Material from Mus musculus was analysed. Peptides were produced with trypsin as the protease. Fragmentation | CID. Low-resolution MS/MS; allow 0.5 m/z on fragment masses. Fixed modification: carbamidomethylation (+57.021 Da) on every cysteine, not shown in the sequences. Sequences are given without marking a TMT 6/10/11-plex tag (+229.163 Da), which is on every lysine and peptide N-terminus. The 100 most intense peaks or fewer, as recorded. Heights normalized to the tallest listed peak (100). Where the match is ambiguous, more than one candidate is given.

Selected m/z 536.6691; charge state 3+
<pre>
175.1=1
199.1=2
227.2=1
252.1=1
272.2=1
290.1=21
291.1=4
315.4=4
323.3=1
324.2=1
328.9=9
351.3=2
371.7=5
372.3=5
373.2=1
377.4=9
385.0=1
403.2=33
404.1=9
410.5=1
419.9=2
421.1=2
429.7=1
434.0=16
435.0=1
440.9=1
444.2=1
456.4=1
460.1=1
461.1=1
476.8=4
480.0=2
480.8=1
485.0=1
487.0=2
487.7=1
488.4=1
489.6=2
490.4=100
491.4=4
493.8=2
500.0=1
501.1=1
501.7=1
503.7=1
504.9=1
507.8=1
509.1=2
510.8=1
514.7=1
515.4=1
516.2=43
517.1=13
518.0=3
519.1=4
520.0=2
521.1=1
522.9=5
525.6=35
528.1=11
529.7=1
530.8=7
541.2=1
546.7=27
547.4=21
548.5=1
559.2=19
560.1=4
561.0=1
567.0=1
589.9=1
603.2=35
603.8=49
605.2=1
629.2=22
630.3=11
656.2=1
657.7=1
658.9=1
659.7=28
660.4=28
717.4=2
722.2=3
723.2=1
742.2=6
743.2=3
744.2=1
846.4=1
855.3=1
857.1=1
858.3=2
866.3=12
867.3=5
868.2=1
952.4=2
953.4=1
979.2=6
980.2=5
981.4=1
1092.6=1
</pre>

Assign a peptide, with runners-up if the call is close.
TEVPPLLLILDR (99%)

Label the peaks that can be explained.
* 290.1 = y2
* 328.9 = b4++
* 371.7 = y6++
* 377.4 = b5++
* 403.2 = y3
* 404.1 = y3 13C
* 434.0 = b6++
* 476.8 = y8++
* 490.4 = b7++
* 516.2 = y4
* 517.1 = y4 13C
* 525.6 = y9++
* 530.8 = p-H2O+++
* 546.7 = b8++
* 559.2 = b3
* 560.1 = b3 13C
* 603.8 = b9++
* 629.2 = y5
* 630.3 = y5 13C
* 660.4 = b10++
* 742.2 = y6
* 743.2 = y6 13C
* 866.3 = b6
* 867.3 = b6 13C